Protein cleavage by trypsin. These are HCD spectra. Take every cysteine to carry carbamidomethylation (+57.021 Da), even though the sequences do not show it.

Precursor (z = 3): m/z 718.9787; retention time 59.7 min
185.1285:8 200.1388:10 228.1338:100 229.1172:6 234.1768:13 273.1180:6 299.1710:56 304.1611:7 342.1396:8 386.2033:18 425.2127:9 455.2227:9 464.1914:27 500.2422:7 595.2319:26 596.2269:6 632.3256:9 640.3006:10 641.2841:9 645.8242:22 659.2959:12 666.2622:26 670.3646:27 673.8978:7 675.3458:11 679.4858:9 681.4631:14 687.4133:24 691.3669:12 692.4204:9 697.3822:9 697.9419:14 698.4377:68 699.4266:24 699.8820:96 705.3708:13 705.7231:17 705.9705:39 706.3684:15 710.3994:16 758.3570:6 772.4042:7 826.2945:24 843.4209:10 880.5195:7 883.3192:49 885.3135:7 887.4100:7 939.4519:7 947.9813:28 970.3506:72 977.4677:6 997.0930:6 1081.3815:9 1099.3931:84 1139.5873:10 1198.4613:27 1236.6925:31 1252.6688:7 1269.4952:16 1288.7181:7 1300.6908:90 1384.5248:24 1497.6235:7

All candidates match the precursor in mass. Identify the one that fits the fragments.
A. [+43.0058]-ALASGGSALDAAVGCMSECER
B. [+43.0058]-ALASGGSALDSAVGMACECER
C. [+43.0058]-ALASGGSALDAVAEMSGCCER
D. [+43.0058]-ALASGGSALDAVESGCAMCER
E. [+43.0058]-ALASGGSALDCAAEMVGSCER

D
The counts of b and y ions that match are 10 for A, 9 for B, 11 for C, 16 for D and 9 for E.

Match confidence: almost certain
Fragment assignments: 304.1611 -> y2; 464.1914 -> y3; 595.2319 -> y4; 666.2622 -> y5; 826.2945 -> y6; 883.3192 -> y7; 970.3506 -> y8; 1099.3931 -> y9; 1198.4613 -> y10; 1269.4952 -> y11; 1384.5248 -> y12; 1497.6235 -> y13; 228.1338 -> b2; 299.1710 -> b3; 386.2033 -> b4; 500.2422 -> b6; 1081.3815 -> y9-H2O; 425.2127 -> b5-H2O; 640.3006 -> b8-H2O; 939.4519 -> b11-H2O; 200.1388 -> a2; 185.1285 -> internal LA; 229.1172 -> internal LD; 273.1180 -> internal ASGG